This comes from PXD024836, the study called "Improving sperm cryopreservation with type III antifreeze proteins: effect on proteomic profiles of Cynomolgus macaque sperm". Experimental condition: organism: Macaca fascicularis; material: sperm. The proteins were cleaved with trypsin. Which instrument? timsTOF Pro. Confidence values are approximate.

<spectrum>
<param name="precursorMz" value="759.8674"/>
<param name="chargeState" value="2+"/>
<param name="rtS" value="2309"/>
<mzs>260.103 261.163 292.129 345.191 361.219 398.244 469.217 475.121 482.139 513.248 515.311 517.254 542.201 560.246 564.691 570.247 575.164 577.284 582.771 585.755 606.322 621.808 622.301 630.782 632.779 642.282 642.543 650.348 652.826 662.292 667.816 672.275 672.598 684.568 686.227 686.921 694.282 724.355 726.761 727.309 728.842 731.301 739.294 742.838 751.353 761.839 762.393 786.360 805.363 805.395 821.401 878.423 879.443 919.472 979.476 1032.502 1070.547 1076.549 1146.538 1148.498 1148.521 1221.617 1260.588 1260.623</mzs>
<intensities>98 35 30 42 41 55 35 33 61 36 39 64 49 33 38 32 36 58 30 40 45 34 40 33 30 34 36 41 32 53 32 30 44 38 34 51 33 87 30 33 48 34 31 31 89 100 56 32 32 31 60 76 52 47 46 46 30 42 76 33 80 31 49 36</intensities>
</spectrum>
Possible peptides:
- C[Carbamidomethyl]VINAT[Dehydrated]GPFTDSVR | 30%
- something unlisted | 70%
Annotation:
  260.103 b2
  345.191 a3
  361.219 y3
  469.217 b4-18
  577.284 y5
  621.808 y12-17^2
  724.355 y6
  751.353 parent-17^2
  821.401 y7
  878.423 y8
  1032.502 y10
  1146.538 y11